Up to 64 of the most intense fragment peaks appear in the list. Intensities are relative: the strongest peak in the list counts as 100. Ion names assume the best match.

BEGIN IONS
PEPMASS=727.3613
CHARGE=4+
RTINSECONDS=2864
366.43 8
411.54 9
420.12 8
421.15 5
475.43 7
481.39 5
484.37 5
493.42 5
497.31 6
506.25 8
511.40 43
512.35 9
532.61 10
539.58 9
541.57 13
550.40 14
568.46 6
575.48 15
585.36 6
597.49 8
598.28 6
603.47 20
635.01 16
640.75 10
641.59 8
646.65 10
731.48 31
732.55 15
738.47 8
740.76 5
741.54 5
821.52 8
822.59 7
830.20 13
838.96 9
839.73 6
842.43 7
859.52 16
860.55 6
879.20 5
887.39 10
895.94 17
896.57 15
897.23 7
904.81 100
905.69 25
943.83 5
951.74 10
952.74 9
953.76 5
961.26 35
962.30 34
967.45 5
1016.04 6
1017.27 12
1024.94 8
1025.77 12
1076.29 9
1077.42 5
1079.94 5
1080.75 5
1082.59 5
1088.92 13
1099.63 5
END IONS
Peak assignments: -
Assignment: no peptide assigned

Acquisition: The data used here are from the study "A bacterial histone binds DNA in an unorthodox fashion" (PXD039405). Sample details: organism: Bdellovibrio bacteriovorus; material: cells; extract: sucrose gradient top fraction (soluble cytosolic proteins); method: LTQ Orbitrap Velos, CID, 120 min stepped gradient. Proteolysis was carried out with trypsin. Fragment ions were generated by CID. Fragment tolerance: 0.5 m/z.